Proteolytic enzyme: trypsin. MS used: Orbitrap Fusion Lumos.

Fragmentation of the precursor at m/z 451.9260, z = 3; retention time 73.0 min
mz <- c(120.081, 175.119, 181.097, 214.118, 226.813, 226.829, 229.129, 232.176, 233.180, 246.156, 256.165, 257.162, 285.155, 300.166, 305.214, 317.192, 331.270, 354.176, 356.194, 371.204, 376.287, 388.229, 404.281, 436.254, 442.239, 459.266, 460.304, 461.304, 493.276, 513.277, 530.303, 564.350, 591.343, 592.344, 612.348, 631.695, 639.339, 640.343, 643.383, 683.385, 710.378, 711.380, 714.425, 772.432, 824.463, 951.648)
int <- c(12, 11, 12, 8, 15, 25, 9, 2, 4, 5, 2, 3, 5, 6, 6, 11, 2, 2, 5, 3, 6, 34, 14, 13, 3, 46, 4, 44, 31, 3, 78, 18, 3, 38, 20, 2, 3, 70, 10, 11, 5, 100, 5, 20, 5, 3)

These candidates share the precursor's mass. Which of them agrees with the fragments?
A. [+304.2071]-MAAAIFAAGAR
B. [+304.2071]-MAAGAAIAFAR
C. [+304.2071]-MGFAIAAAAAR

It is C, [+304.2071]-MGFAIAAAAAR. A count of matched b and y ions gives 3 for A, 3 for B and 13 for C.

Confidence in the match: very high
Fragment assignments:
- 175.119: y(1)
- 246.156: y(2)
- 317.192: y(3)
- 388.229: y(4)
- 459.266: y(5)
- 530.303: y(6)
- 643.383: y(7)
- 714.425: y(8)
- 436.254: b(1)
- 493.276: b(2)
- 640.343: b(3)
- 711.380: b(4)
- 824.463: b(5)
- 229.129: y(2)-NH3
- 300.166: y(3)-NH3
- 371.204: y(4)-NH3
- 442.239: y(5)-NH3
- 513.277: y(6)-NH3
- 612.348: a(3)
- 683.385: a(4)
- 214.118: internal AAA
- 256.165: internal AIA
- 285.155: internal AAAA
- 120.081: F immonium
- 305.214: cleaved tag